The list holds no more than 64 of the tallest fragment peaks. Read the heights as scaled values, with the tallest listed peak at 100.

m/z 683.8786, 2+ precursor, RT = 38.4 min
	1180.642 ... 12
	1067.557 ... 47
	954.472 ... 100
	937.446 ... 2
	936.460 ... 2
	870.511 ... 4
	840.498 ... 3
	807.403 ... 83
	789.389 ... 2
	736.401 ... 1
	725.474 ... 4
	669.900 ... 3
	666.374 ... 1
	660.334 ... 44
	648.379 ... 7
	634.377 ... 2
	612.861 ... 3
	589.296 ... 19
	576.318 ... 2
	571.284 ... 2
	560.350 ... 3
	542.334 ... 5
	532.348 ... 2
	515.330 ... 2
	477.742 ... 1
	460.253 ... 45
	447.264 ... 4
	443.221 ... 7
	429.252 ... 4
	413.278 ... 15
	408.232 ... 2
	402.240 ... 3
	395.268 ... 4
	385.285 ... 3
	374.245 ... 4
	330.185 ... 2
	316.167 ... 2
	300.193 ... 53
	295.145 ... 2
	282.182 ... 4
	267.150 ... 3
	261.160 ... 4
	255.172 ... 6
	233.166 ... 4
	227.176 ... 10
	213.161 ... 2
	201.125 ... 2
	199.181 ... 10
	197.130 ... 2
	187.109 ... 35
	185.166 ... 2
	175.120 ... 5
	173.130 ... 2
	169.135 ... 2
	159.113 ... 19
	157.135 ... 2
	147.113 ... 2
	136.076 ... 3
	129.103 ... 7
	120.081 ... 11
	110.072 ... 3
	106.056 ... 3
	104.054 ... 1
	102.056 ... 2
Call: SVILFFAEPSTR
Reliability: 0.99
Lower-ranked matches: nothing close
Formula: C64H99N15O18
Calculated mass: 1365.7293 Da
Explained intensity: 86%
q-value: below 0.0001
Stretches of unproven order: S1-V2, P9-T11
Ions assigned: 954.472 y8+, 807.403 y7+, 300.193 b3+, 1067.557 y9+, 460.253 y4+, 660.334 y6+, 187.109 b2+, 159.113 a2+, 589.296 y5+, 413.278 b4+, 1180.642 y10+, 120.081 imm. F, 199.181 internal IL-CO, 227.176 internal IL, 175.120 y1+, 542.334 b5-H2O+, 261.160 internal LF, 395.268 b4-H2O+, 233.166 internal LF-CO, 374.245 internal ILF, 282.182 b3-H2O+, 560.350 b5+, 267.150 internal FF-CO, 385.285 a4+, 295.145 internal FF, 408.232 internal LFF, 102.056 imm. E, 571.284 y5-H2O+, 532.348 a5+, 937.446 y8-NH3+, 185.166 internal VI-CO, 789.389 y7-H2O+, 936.460 y8-H2O+, 213.161 internal VI, 477.742 y8++

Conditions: Species listed for the study: Nitratidesulfovibrio vulgaris str. Hildenborough and Methanococcus maripaludis S2. Conditions of this sample: material: whole cells; medium: CCMA medium, anaerobic, 37 °C; time: stationary phase. For digestion, trypsin was used. Fragmentation by HCD; spectra measured on Orbitrap Exploris 480.